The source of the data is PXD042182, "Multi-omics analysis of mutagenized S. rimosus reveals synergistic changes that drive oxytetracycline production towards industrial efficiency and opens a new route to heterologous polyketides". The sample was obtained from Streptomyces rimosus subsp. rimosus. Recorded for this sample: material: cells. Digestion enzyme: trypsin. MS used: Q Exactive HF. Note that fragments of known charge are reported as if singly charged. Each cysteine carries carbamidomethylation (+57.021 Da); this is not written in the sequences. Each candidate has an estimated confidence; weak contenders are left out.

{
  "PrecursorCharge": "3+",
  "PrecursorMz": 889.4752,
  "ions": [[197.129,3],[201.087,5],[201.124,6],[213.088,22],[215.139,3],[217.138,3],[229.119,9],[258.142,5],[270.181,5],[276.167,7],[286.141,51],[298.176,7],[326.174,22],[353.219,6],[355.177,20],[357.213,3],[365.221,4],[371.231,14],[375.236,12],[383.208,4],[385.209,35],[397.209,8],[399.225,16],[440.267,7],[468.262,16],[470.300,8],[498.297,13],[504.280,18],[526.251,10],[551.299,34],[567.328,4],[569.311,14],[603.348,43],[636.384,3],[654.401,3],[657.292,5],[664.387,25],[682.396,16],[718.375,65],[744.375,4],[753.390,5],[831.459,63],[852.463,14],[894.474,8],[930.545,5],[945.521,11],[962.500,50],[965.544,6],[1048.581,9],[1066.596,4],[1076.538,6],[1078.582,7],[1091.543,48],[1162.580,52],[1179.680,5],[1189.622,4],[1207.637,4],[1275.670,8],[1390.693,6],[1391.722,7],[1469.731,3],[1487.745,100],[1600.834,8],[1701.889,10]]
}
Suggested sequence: IDGLVPAWLTLPDIAEMIDVEVTR
Conf.: 99%
Also possible: none in contention
Modified residues: none; Elemental formula: C121H196N28O37S; Intensity explained: 84%; Cleavages seen: 19 of 23; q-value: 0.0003; Source protein: DNA-binding protein (SRIMR7_30495, A0ABY3ZDH2); Location: 8-31; Protein's organism: Streptomyces rimosus; Precursor neutral mass: 2665.404 Da; Order not fixed by the main ion series: I1-D2, P6-W8, T23-R24
Assignments:
197.129 → internal-VP
201.087 → internal-AE
201.124 → a2
213.088 → internal-PD
215.139 → internal-LT
229.119 → b2
270.181 → internal-GLV
276.167 → y2
286.141 → b3
326.174 → internal-LPD
355.177 → internal-PAW
371.231 → a4
375.236 → y3
385.209 → internal-DGLV
397.209 → internal-PDIA
399.225 → b4
468.262 → internal-PAWL
470.300 → a5
498.297 → b5
504.280 → y4
526.251 → internal-PDIAE
569.311 → internal-PAWLT
603.348 → y5
657.292 → internal-PDIAEM
682.396 → internal-PAWLTL
718.375 → y6
744.375 → y13²⁺
831.459 → y7
852.463 → b8
962.500 → y8
965.544 → b9
1048.581 → b10-H2O
1066.596 → b10
1091.543 → y9
1162.580 → y10
1179.680 → b11
1275.670 → y11
1390.693 → y12
1469.731 → y13-H2O
1487.745 → y13
1600.834 → y14
1701.889 → y15